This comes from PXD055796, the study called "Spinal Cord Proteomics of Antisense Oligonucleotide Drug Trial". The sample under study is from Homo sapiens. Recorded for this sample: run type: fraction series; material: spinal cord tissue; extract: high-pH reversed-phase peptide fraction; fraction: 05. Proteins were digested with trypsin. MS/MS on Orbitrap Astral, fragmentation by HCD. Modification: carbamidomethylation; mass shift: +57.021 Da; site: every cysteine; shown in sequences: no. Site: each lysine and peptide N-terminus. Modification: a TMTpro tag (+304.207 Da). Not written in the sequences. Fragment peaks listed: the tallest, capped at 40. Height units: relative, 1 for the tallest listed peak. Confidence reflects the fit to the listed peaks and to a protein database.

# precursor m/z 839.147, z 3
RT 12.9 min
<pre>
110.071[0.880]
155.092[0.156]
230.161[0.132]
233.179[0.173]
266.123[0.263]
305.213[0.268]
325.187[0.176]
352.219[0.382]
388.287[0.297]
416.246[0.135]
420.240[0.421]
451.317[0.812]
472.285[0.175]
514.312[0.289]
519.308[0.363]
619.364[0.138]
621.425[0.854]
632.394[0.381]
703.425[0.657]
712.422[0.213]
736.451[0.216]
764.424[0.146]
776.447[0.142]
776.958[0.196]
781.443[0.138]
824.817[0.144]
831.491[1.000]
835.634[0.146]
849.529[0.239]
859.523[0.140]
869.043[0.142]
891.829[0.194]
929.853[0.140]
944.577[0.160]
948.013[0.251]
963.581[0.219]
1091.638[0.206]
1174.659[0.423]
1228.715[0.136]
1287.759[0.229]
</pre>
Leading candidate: DVLAQITELHQNLDGLK, 99%
Modifications: only the fixed ones | Formula: C99[13C]14H189N25[15N]4O34 | Share of listed intensity explained: 68% | Backbone bonds with an ion: 14 of 16 | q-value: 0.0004 | Neutral mass: 2514.419 Da
Ions assigned: y(1) = 451.317, y(3) = 621.425, y(4) = 736.451, y(5) = 849.529, y(6) = 963.581, y(7) = 1091.638, y(8) = 1228.715, b(1) = 420.240, b(2) = 519.308, b(3) = 632.394, b(4) = 703.425, b(5) = 831.491, b(6) = 944.577, b(8) = 1174.659, b(9) = 1287.759, b(14) 2+ = 948.013, internal-HQ = 266.123, imm H = 110.071, whole tag = 305.213